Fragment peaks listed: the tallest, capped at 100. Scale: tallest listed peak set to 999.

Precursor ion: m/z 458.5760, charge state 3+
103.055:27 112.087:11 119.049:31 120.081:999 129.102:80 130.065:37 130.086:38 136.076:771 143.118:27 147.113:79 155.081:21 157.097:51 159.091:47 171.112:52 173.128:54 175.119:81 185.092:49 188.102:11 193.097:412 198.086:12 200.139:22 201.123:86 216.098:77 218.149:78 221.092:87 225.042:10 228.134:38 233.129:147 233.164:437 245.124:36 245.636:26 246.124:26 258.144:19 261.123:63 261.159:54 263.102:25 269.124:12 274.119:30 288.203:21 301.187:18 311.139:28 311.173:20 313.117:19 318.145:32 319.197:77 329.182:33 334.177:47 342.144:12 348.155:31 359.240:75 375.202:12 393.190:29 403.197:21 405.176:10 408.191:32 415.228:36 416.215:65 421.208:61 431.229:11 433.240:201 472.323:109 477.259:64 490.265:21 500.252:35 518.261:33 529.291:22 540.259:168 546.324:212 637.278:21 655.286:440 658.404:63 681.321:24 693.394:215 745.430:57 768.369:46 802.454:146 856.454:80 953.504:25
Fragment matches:
| m/z | ion |
|---|---|
| 120.081 | imm(F) |
| 136.076 | imm(Y) |
| 233.164 | int. FI-CO |
| 193.097 | a2 |
| 693.394 | y6 |
| 546.324 | y5 |
| 433.240 | y4 |
| 233.129 | int. PY-CO |
| 221.092 | b2 |
| 201.123 | y2-NH3 |
| 129.102 | y1-H2O |
| 856.454 | y7 |
| 147.113 | y1 |
| 218.149 | y2 |
| 319.197 | y3 |
| 216.098 | int. NT |
| 416.215 | y4-NH3 |
| 477.259 | y8^2 |
| 261.123 | int. PY |
| 421.208 | b4 |
| 261.159 | int. FI |
| 157.097 | int. SP-CO |
| 185.092 | int. SP |
| 334.177 | b3 |
| 130.086 | y1-NH3 |
| 228.134 | int. IN |
| 415.228 | y4-H2O |
| 500.252 | b5-H2O |
| 329.182 | int. INT |
| 518.261 | b5 |
| 408.191 | int. PYF |
| 348.155 | int. SPY |
| 311.139 | int. YF |
| 953.504 | y8 |
| 681.321 | b6 |
| 200.139 | y2-H2O |
| 403.197 | b4-H2O |
| 490.265 | a5 |
| 311.173 | int. INT-H2O |
| 301.187 | y3-H2O |
| 198.086 | int. NT-H2O |
| 375.202 | int. FIN |
| 188.102 | int. NT-CO |
Interpretation: GYISPYFINTAK
How sure: almost certain, 99%
Also possible: n/a
PTMs: none
Calculated mass: 1372.7027 Da
Error: +2.5 ppm
Intensity explained: 73%
Backbone bonds with an ion: 10 of 11
Measured neutral mass: 1372.706 Da

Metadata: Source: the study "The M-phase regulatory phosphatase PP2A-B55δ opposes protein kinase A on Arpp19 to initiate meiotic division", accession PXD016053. Species: Xenopus laevis. The digesting enzyme was trypsin. Spectrometer: Q Exactive Plus.